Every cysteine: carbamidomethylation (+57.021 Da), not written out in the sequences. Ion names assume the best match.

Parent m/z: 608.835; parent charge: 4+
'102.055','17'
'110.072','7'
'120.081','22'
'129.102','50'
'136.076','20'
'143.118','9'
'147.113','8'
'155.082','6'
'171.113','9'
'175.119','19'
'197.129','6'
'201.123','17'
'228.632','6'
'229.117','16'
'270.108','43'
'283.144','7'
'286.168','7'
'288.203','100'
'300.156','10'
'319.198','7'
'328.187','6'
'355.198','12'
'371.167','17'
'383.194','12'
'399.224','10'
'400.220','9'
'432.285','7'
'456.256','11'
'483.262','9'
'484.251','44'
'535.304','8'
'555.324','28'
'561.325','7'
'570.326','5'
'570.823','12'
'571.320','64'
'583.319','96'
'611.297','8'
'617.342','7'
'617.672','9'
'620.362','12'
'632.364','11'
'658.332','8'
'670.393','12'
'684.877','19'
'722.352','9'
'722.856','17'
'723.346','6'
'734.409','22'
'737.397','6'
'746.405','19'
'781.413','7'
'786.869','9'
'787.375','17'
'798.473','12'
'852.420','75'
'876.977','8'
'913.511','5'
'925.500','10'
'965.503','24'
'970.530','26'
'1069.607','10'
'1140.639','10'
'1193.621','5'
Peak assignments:
102.055,imm. E
143.118,int(VA-CO)
155.082,int(PG)
171.113,int(VA)
175.119,y1
197.129,int(VP)
201.123,int(DI-CO)
228.632,y4-H2O^2+
229.117,int(DI)
270.108,int(PGD)
286.168,y5^2+
288.203,y2
300.156,int(EVA)
328.187,int(DIV)
371.167,b3
383.194,int(PGDI)
399.224,int(VEVA)
400.220,int(VGDK)
456.256,y4-H2O
483.262,b9^2+
484.251,b4
535.304,y10^2+
555.324,a5
570.823,y11^2+
571.320,y5
583.319,b5
617.342,y18^3+
617.672,y18^3+ isotope
620.362,y12^2+
670.393,y6
684.877,y13^2+
734.409,y14^2+
737.397,b7
798.473,y7
852.420,b8
876.977,y17^2+
913.511,y8
925.500,y18^2+
965.503,b9
970.530,y9
1069.607,y10
1140.639,y11
1193.621,b11
Possible peptides:
#1 [+27.9949]-ARDIVPGDIVEVAVGDKVPADIR, uncertain
#2 [+27.9949]-ARDIVPGDIVEVAVGDKVPADLR, uncertain
The I/L forms fit the peaks equally well.
Neutral mass: 2431.311 Da

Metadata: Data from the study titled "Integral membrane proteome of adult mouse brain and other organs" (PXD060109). Source species: Mus musculus. Membrane preparations extracted with 100 mM Na2CO3 pH 11, pellets solubilized in ComplexioLyte91, short SDS-PAGE, in-gel tryptic digestion; nanoLC C18 reversed-phase, LTQ Orbitrap XL (also Q Exactive HF-X), label-free quantification. Recorded for this sample: genotype: wild type; material: skeletal muscle; extract: integral membrane fraction (carbonate-extracted); time: adult. Digested with trypsin.